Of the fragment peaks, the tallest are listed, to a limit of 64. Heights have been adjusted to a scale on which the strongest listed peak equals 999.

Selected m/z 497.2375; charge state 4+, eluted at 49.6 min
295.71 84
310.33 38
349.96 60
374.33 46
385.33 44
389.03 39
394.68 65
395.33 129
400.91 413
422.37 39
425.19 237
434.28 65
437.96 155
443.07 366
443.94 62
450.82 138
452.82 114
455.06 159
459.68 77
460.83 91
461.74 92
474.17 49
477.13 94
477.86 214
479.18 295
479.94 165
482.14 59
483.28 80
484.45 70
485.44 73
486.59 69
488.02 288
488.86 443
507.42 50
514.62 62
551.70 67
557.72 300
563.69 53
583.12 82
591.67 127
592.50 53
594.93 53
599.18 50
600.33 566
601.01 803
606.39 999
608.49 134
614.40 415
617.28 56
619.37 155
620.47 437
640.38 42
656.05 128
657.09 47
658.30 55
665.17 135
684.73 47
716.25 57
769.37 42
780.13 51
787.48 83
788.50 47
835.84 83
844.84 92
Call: GIKEETEWEHKPEMDK (prob. 99%)
Modified residues: none | Formula: C86H132N22O30S | Intensity explained: 36% | Bond coverage: 8 of 15 | From protein: Ribosome production factor 1 (RPF1, P38805) | Species: Saccharomyces cerevisiae | Observed mass: 1984.921 Da
Annotation:
400.91: y9^3
443.07: y7^2
507.42: y8^2
600.33: y9^2
606.39: y14^3
619.37: y5
620.47: b10^2
640.38: b6-18
658.30: b6
665.17: y10^2
769.37: b7-18
787.48: b7
788.50: b7 13C
844.84: y13^2

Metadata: The sample analysed here came from Saccharomyces cerevisiae. Cleaved with trypsin. The instrument used was LTQ Orbitrap. Fragment masses are of low resolution, good to about 0.5 m/z.